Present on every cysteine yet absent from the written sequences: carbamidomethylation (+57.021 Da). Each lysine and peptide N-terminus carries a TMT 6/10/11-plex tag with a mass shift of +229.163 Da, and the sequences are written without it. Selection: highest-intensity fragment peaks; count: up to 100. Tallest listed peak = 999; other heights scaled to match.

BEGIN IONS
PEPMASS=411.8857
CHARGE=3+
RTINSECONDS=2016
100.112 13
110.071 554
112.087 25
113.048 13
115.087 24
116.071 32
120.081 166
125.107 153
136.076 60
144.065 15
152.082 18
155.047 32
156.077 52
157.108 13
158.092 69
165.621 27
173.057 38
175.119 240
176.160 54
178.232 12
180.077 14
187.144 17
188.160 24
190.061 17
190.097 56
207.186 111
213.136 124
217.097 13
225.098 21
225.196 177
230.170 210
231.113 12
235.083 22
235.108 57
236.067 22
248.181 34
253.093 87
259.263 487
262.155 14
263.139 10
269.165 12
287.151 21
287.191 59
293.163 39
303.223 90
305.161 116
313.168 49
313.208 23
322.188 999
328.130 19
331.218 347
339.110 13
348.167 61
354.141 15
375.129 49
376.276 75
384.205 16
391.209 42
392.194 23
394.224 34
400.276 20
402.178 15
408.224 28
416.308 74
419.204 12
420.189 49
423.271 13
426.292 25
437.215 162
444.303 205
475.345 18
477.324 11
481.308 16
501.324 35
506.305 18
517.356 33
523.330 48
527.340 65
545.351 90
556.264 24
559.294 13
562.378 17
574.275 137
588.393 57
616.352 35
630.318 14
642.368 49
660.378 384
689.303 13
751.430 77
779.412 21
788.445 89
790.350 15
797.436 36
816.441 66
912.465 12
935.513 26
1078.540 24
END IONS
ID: TLTDHN[Deamidated]FR
Conf.: 99%
Calculated mass: 1232.6352 Da
Mass error: +0.0 ppm
Matched intensity: 60%
Backbone bonds with an ion: 7 of 7
Species: Bacillus subtilis
Peak assignments: 110.071: immonium H, 112.087: immonium R-NH3, 120.081: immonium F, 157.108: y1-H2O, 158.092: y1-NH3, 175.119: y1, 225.098: internal DH-CO, 230.170: whole tag, 253.093: internal DH, 303.223: a1, 305.161: y2-NH3, 322.188: y2, 331.218: b1, 354.141: internal TDH, 416.308: a2, 419.204: y3-H2O, 420.189: y3-NH3, 426.292: b2-H2O, 437.215: y3, 444.303: b2, 517.356: a3, 527.340: b3-H2O, 545.351: b3, 556.264: y4-H2O, 574.275: y4, 642.368: b4-H2O, 660.378: b4, 689.303: y5, 790.350: y6, 797.436: b5, 912.465: b6

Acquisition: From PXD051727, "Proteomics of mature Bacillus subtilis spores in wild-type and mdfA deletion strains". This sample is of Bacillus subtilis PY79 origin. The sample: strain: PY79; material: mature spores; extract: high pH reversed-phase peptide fraction; fraction: 2. For digestion, trypsin was used. Recorded on Orbitrap Fusion.